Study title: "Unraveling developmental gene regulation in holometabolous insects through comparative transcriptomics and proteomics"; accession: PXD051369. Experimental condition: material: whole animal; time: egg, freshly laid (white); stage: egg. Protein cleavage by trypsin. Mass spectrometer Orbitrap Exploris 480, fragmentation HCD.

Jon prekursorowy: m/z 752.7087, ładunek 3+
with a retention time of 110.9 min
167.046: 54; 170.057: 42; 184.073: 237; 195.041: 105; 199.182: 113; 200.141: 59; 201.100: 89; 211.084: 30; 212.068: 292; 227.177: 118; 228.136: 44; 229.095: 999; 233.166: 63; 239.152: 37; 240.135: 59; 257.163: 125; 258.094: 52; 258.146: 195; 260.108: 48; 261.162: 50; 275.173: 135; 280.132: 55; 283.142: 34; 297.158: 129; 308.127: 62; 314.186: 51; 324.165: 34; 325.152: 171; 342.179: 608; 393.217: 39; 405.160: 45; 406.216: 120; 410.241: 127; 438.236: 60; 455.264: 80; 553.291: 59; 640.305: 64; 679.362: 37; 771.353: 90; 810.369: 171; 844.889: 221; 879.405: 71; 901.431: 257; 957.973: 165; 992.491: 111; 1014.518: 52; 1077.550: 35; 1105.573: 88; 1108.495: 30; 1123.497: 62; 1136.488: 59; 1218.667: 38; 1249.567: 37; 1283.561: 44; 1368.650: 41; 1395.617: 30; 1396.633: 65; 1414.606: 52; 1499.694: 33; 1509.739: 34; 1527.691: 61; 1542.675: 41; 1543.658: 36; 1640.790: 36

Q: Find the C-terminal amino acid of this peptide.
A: That is lysine (K).

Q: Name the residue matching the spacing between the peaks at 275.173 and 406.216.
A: Observed 131.043, residue mass 131.040, matched to methionine (M).

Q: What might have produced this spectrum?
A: NNLLLFFDRPSEPC(cam)FMQK, confident, 99%

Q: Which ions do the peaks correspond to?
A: [(199.182, "int. LL-CO"), (200.141, "int. NL-CO"), (201.100, "a2"), (211.084, "b2-H2O"), (212.068, "b2-NH3"), (227.177, "int. LL"), (228.136, "int. NL"), (229.095, "b2"), (233.166, "int. LF-CO"), (257.163, "y2-H2O"), (258.094, "int. PC(cam)"), (258.146, "y2-NH3"), (260.108, "int. MQ"), (261.162, "int. LF"), (275.173, "y2"), (314.186, "a3"), (324.165, "b3-H2O"), (325.152, "b3-NH3"), (342.179, "b3"), (405.160, "int. PC(cam)F"), (406.216, "y3"), (438.236, "b4-NH3"), (455.264, "b4"), (640.305, "y10++"), (771.353, "y12++"), (810.369, "y6"), (844.889, "y13++"), (901.431, "y14++"), (957.973, "y15++"), (1014.518, "y16++"), (1123.497, "y9")]